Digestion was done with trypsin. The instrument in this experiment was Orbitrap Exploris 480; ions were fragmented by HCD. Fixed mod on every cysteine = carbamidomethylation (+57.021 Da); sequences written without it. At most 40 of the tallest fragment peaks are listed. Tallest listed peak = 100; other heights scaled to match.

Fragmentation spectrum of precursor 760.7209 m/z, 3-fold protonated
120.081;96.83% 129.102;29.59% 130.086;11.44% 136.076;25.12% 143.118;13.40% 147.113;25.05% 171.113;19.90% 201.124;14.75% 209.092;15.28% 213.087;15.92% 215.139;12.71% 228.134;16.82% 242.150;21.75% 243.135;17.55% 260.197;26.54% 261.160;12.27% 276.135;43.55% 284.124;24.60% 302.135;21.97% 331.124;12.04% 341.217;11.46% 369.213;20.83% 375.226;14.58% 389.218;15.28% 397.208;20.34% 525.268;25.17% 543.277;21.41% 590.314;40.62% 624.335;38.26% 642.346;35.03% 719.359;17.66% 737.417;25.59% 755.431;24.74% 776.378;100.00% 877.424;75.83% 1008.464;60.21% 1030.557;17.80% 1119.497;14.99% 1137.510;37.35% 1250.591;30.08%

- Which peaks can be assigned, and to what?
  120.08 (immonium F); 129.10 (y1-H2O); 130.09 (y1-NH3); 147.11 (y1); 213.09 (b2-H2O); 215.14 (int. LE-CO); 228.13 (int. QV); 242.15 (int. LQ); 243.14 (int. LE); 260.20 (y2); 261.16 (int. LF); 276.14 (int. FQ); 284.12 (b3-H2O); 302.14 (b3); 331.12 (int. SQD); 341.22 (int. LQV); 375.23 (y3); 389.22 (int. LFQ); 397.21 (b4-H2O); 525.27 (b5-H2O); 543.28 (b5); 590.31 (y5); 624.34 (b6-H2O); 642.35 (b6); 719.36 (y6); 737.42 (b7-H2O); 755.43 (b7); 776.38 (y7); 877.42 (y8); 1008.46 (y9); 1030.56 (b9); 1119.50 (y10-H2O); 1137.51 (y10); 1250.59 (y11)

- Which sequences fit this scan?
  ETALQVLFQLEMTGESQDLK, 0.99

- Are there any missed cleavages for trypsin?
  It has none.

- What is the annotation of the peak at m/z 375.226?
  That's y3 at m/z 375.226, in other words the last 3 residues (DLK), charge 1+.